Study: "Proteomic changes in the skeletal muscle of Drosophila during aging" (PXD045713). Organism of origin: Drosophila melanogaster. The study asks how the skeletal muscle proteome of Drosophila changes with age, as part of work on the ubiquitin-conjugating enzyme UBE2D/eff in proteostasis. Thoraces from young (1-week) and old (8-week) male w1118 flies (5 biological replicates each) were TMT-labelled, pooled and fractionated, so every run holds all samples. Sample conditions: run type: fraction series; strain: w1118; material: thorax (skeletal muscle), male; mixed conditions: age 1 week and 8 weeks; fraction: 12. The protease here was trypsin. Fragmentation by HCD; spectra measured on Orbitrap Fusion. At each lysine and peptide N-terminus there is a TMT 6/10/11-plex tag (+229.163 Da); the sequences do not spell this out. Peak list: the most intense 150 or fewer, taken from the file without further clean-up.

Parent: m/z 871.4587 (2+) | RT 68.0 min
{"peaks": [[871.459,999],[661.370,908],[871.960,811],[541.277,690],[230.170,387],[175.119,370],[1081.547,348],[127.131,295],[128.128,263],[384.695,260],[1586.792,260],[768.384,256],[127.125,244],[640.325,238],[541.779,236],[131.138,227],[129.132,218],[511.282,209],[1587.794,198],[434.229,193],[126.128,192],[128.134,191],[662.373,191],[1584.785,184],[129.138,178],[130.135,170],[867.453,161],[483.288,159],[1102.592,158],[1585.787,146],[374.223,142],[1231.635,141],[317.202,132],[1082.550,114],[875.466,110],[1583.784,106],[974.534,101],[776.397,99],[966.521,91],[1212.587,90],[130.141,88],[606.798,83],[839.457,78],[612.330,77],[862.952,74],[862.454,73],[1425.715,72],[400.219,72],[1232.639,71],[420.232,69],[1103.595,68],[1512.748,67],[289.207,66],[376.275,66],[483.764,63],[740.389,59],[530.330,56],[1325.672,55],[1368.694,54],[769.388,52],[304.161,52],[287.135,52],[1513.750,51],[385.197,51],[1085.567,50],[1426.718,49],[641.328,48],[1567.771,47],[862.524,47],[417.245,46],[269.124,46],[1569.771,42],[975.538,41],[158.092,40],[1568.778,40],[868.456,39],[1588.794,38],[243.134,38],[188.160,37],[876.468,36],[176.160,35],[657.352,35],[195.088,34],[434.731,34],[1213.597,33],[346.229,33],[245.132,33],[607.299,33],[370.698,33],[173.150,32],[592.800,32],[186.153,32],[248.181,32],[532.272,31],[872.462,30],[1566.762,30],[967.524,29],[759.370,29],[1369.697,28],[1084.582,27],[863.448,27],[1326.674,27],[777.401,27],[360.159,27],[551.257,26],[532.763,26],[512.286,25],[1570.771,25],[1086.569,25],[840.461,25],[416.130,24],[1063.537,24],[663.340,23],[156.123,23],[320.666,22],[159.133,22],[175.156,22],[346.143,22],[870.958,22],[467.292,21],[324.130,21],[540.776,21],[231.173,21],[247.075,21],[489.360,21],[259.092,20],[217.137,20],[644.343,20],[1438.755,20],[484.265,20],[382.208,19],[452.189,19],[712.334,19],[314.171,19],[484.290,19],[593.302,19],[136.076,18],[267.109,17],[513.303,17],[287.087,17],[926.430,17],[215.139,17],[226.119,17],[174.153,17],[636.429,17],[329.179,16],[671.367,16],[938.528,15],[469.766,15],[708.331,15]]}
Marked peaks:
| m/z | ion |
|---|---|
| 175.119 | y1 |
| 304.161 | y2 |
| 417.245 | y3 |
| 530.330 | y4 |
| 661.370 | y5 |
| 776.397 | y6 |
| 875.466 | y7 |
| 974.534 | y8 |
| 1102.592 | y9 |
| 1231.635 | y10 |
| 1368.694 | y11 |
| 1425.715 | y12 |
| 317.202 | b1 |
| 374.223 | b2 |
| 511.282 | b3 |
| 640.325 | b4 |
| 768.384 | b5 |
| 867.453 | b6 |
| 434.229 | b6 2+ |
| 966.521 | b7 |
| 483.764 | b7 2+ |
| 1081.547 | b8 |
| 541.277 | b8 2+ |
| 1212.587 | b9 |
| 606.798 | b9 2+ |
| 1325.672 | b10 |
| 663.340 | b10 2+ |
| 1438.755 | b11 |
| 158.092 | y1-NH3 |
| 287.135 | y2-NH3 |
| 400.219 | y3-NH3 |
| 513.303 | y4-NH3 |
| 644.343 | y5-NH3 |
| 759.370 | y6-NH3 |
| 1084.582 | y9-H2O |
| 1085.567 | y9-NH3 |
| 1063.537 | b8-H2O |
| 532.272 | b8-H2O 2+ |
| 532.763 | b8-NH3 2+ |
| 289.207 | a1 |
| 346.229 | a2 |
| 483.288 | a3 |
| 612.330 | a4 |
| 740.389 | a5 |
| 839.457 | a6 |
| 938.528 | a7 |
| 862.454 | prec-H2O 2+ |
| 871.459 | prec 2+ |
| 195.088 | int(GH) |
| 215.139 | int(LE-CO) |
| 217.137 | int(ML-CO) |
| 243.134 | int(LE) |
| 245.132 | int(ML) |
| 247.075 | int(DM) |
| 267.109 | int(HE) |
| 314.171 | int(VVD) |
| 324.130 | int(GHE) |
| 346.143 | int(VDM) |
| 360.159 | int(DML) |
| 452.189 | int(GHEQ) |
| 230.170 | intact tag |
| 126.128 | reporter ion |
| 127.125 | reporter ion |
| 127.131 | reporter ion |
| 128.128 | reporter ion |
| 128.134 | reporter ion |
| 129.132 | reporter ion |
| 129.138 | reporter ion |
| 130.135 | reporter ion |
| 130.141 | reporter ion |
| 131.138 | reporter ion |
| 231.173 | intact tag 13C |
| 434.731 | b6 2+ 13C |
| 484.265 | b7 2+ 13C |
| 484.290 | a3 13C |
| 512.286 | b3 13C |
| 541.779 | b8 2+ 13C |
| 607.299 | b9 2+ 13C |
| 641.328 | b4 13C |
| 662.373 | y5 13C |
| 769.388 | b5 13C |
| 777.401 | y6 13C |
| 840.461 | a6 13C |
| 862.952 | prec-H2O 2+ 13C |
| 863.448 | prec-H2O 2+ 13C2 |
| 868.456 | b6 13C |
| 871.960 | prec 2+ 13C |
| 872.462 | prec 2+ 13C2 |
| 876.468 | y7 13C |
| 967.524 | b7 13C |
| 975.538 | y8 13C |
| 1082.550 | b8 13C |
| 1086.569 | y9-NH3 13C |
| 1103.595 | y9 13C |
| 1213.597 | b9 13C |
| 1232.639 | y10 13C |
| 1326.674 | b10 13C |
| 1369.697 | y11 13C |
| 1426.718 | y12 13C |
Peptide: SGHEQVVDMLLER
Probability: 0.99
Modifications: only the fixed ones
Chemical formula: C71[13C]4H125N20[15N]O24S
Theoretical neutral mass: 1740.9032 Da
Mass error: -0.2 ppm
Share of listed intensity explained: 83%